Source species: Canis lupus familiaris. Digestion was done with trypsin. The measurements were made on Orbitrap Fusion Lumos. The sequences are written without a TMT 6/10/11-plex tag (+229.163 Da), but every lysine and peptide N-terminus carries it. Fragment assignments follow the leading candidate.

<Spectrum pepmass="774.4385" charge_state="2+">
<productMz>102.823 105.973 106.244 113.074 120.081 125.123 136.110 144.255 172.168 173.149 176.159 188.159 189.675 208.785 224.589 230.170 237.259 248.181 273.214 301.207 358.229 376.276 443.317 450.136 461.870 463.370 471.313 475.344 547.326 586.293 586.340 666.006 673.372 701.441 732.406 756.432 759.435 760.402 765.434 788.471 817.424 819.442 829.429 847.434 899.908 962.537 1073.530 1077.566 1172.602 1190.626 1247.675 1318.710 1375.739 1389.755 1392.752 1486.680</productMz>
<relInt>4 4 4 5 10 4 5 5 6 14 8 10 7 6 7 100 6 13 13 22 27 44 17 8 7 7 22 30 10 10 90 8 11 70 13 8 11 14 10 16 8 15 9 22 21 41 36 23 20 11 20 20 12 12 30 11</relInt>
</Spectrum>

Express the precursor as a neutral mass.
With 1.00728 as the proton mass, (m/z − 1.00728) × 2 = 1546.862 Da.

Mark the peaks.
y1 +K 376.276
y2 +V 475.344
y4 +PE 701.441
y5 +S 788.471
y7 +SS 962.537
y8 +D 1077.566
y10 +GI 1247.675
b1 +A 301.207
b2 +G 358.229
b3 +I 471.313
b4 +D 586.340
b5 +S 673.372
b6 +S 760.402
b7 +S 847.434
b9 +PE 1073.530
b10 +V 1172.602
b7-H2O 829.429
a1 273.214
a3 443.317
a6 732.406
a7 819.442
prec-H2O(2+) 765.434
cleaved tag 230.170

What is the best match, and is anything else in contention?
AGIDSSSPEVK (almost certain)

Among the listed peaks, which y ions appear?
y1, y2, y4, y5, y7, y8 and y10.

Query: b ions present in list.
b1, b2, b3, b4, b5, b6, b7, b9 and b10.

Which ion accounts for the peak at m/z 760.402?
That's b6 at m/z 760.402, in other words the first 6 residues (AGIDSS), charge 1+.